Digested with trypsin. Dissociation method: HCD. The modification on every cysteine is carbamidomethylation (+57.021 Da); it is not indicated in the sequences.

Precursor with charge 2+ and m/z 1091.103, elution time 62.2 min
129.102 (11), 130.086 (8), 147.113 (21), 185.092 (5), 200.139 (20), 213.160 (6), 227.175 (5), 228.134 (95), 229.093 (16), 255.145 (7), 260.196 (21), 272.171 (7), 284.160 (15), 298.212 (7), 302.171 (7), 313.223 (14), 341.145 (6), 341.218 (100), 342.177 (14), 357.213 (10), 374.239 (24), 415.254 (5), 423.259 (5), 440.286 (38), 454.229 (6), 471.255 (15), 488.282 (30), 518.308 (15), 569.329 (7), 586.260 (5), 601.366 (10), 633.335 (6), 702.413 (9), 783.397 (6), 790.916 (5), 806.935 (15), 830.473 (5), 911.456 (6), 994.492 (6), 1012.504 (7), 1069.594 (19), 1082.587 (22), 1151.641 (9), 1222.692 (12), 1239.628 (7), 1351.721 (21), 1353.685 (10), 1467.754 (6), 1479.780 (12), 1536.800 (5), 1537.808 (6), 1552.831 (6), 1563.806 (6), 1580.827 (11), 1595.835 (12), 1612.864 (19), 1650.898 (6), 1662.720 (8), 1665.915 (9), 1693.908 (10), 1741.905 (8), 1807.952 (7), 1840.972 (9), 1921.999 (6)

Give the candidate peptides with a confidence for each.
[+43.0058]-ALIVEPSRELAEQTLNNIK
Reliability: 0.99

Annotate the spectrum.
| m/z | ion |
|---|---|
| 341.218 | b3 |
| 228.134 | b2 |
| 440.286 | b4 |
| 488.282 | y4 |
| 374.239 | y3 |
| 1082.587 | precursor-NH3++ |
| 147.113 | y1 |
| 260.196 | y2 |
| 1351.721 | b12 |
| 200.139 | a2 |
| 1612.864 | y14 |
| 229.093 | int. NN |
| 806.935 | y14++ |
| 471.255 | y4-NH3 |
| 342.177 | int. LNN |
| 313.223 | a3 |
| 1479.780 | b13 |
| 1595.835 | y14-NH3 |
| 1580.827 | b14 |
| 129.102 | y1-H2O |
| 601.366 | y5 |
| 357.213 | y3-NH3 |
| 1693.908 | b15 |
| 1151.641 | b10 |
| 1840.972 | y16 |
| 702.413 | y6 |
| 1665.915 | a15 |
| 130.086 | y1-NH3 |
| 1741.905 | y15 |
| 1807.952 | b16 |
| 569.329 | b5 |
| 1552.831 | a14 |
| 213.160 | int. IV |
| 1921.999 | b17 |
| 1563.806 | b14-NH3 |
| 185.092 | int. PS |
| 227.175 | int. LI |
| 790.916 | b14++ |
| 830.473 | y7 |

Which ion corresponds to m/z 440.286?
The peak at m/z 440.286 is the ion b4, which here means the first 4 residues (ALIV), charge 1+.